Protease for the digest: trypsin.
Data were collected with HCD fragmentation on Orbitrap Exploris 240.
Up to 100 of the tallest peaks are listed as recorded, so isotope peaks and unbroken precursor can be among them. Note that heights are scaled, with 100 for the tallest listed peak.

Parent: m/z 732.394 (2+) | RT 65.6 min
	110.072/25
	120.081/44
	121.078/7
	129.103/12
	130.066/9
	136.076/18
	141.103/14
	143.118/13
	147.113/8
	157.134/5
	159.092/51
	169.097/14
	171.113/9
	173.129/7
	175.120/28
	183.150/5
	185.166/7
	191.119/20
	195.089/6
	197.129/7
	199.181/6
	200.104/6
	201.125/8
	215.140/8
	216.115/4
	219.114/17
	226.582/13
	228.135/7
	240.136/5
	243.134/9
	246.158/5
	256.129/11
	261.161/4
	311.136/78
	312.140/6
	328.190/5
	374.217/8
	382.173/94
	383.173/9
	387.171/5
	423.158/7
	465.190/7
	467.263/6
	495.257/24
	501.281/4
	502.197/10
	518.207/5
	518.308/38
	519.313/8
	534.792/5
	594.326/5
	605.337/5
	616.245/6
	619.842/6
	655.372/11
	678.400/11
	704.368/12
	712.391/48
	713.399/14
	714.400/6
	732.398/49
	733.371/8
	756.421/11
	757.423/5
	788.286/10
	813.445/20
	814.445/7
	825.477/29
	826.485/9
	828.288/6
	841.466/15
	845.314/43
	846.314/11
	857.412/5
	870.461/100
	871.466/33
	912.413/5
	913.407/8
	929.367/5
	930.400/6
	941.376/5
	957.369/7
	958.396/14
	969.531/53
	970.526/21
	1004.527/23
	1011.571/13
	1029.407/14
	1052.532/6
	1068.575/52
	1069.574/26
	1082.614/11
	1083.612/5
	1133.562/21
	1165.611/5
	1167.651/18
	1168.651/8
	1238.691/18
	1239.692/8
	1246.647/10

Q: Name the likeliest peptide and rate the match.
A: (-17.03)-QAQALVGGPWVQAR
Probability correct: 99%

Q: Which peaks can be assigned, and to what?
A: 870.461 -> y8, 382.173 -> b4, 311.136 -> b3, 969.531 -> y9, 159.092 -> immonium W, 732.398 -> prec^2+, 871.466 -> y8 isotope, 175.120 -> y1, 495.257 -> b5, 970.526 -> y9 isotope, 813.445 -> y7, 756.421 -> y6, 1082.614 -> y10, 383.173 -> b4 isotope, 374.217 -> y3, 814.445 -> y7 isotope, 467.263 -> a5, 312.140 -> b3 isotope, 1083.612 -> y10 isotope, 594.326 -> b6, 757.423 -> y6 isotope, 246.158 -> y2

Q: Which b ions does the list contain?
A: b3, b4, b5 and b6.